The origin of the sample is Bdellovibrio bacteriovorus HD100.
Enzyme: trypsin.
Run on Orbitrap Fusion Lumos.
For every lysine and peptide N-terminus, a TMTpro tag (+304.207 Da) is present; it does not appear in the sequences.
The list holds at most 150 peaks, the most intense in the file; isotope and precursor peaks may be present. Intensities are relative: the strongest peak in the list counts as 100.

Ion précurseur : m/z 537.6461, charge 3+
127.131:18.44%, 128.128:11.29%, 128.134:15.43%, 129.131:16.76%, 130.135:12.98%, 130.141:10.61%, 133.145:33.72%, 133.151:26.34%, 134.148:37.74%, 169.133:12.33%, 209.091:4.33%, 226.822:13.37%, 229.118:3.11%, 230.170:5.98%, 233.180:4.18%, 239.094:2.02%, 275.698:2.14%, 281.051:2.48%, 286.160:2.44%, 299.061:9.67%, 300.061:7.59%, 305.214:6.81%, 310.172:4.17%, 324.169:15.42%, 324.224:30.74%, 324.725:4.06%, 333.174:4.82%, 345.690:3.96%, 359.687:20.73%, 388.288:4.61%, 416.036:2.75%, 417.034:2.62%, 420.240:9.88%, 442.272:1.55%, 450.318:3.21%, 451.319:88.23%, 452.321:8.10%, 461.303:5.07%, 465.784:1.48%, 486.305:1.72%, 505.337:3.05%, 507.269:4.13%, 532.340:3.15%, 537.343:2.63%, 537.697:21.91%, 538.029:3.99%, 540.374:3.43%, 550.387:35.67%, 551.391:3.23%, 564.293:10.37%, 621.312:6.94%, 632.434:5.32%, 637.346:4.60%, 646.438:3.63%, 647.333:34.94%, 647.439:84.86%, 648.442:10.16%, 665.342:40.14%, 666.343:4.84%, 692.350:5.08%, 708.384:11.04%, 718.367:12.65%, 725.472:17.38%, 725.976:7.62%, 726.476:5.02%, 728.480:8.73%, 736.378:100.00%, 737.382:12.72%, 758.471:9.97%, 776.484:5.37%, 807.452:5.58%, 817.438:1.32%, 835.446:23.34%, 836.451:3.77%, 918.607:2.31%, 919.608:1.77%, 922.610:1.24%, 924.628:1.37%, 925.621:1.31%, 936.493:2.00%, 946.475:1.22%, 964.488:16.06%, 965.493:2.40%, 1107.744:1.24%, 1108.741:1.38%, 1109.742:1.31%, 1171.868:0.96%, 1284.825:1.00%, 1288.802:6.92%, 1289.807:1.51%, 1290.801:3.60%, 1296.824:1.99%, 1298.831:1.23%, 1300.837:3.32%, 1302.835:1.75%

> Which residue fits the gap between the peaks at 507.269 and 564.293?
The peaks are 57.024 apart, matching glycine (G) with residue mass 57.021.

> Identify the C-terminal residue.
K (lysine).

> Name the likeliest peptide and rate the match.
1) DSGTAVEPVK (prob. 99%)

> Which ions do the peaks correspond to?
127.13 (reporter) | 128.13 (reporter) | 128.13 (reporter) | 129.13 (reporter) | 130.14 (reporter) | 130.14 (reporter) | 133.15 (reporter) | 133.15 (reporter) | 134.15 (reporter) | 229.12 (internal VE) | 275.70 (y(2)++) | 305.21 (intact tag) | 324.22 (y(3)++) | 324.73 (y(3)++ iso1) | 420.24 (b(1)) | 451.32 (y(1)) | 452.32 (y(1) iso1) | 507.27 (b(2)) | 550.39 (y(2)) | 551.39 (y(2) iso1) | 564.29 (b(3)) | 637.35 (a(4)) | 647.33 (b(4)-H2O) | 647.44 (y(3)) | 648.44 (y(3) iso1) | 665.34 (b(4)) | 666.34 (b(4) iso1) | 708.38 (a(5)) | 718.37 (b(5)-H2O) | 736.38 (b(5)) | 737.38 (b(5) iso1) | 758.47 (y(4)-H2O) | 776.48 (y(4)) | 807.45 (a(6)) | 817.44 (b(6)-H2O) | 835.45 (b(6)) | 836.45 (b(6) iso1) | 936.49 (a(7)) | 946.48 (b(7)-H2O) | 964.49 (b(7)) | 965.49 (b(7) iso1)